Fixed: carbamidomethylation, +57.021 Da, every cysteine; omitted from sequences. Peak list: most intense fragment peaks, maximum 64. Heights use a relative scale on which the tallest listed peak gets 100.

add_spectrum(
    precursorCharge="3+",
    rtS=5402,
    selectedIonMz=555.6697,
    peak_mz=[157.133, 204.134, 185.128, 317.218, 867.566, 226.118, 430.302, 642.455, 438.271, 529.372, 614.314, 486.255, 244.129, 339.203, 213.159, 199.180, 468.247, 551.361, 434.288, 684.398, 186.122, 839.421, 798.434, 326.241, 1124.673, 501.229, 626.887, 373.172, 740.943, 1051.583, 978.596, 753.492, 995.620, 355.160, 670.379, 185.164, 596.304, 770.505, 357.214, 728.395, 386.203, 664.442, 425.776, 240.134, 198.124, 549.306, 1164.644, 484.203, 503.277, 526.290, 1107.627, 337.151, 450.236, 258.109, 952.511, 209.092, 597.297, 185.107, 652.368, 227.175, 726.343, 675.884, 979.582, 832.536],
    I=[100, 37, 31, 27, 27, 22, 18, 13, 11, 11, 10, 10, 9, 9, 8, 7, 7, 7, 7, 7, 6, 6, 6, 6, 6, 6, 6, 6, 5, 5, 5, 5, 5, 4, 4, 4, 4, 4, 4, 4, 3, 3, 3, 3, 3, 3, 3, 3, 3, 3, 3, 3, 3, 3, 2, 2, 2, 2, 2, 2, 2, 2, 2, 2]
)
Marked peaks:
204.134  y2 +GK
317.218  y3 +L
430.302  y4 +I
529.372  y5 +V
642.455  y6 +L
770.505  y7 +Q
867.566  y8 +P
434.288  y8 2+
995.620  y9 +Q
1124.673  y10 +E
626.887  y11 2+ +K
684.398  y12 2+ +D
740.943  y13 2+ +I
185.128  b2 +AL
670.379  b6
798.434  b7 +Q
186.122  y2-H2O
753.492  y7-NH3
425.776  y8-NH3 2+
978.596  y9-NH3
1107.627  y10-NH3
675.884  y12-NH3 2+
652.368  b6-H2O
503.277  b9-H2O 2+
157.133  a2
185.164  internal-LV-CO
198.124  internal-QP-CO
199.180  internal-LI-CO
213.159  internal-LV
226.118  internal-QP
227.175  internal-LI
244.129  internal-DK
258.109  internal-EQ
326.241  internal-LVI
337.151  internal-EQP-H2O
339.203  internal-PQL
355.160  internal-EQP
357.214  internal-IDK
373.172  internal-DKE
386.203  internal-KEQ
438.271  internal-PQLV
486.255  internal-IDKE
501.229  internal-DKEQ
664.442  internal-PQLVIL
Proposed peptides:
  ALIDKEQPQLVILGK [near certain, 99%]
Formula: C76H133N19O22 | Error: +0.0 ppm | Share of listed intensity explained: 86% | Backbone bonds with an ion: 12 of 14

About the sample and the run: Species: Cupriavidus metallidurans CH34. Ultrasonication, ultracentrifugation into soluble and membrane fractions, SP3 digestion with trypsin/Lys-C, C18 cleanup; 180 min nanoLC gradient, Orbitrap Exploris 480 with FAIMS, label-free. The protease used was trypsin. Acquired on Orbitrap Exploris 480 with HCD.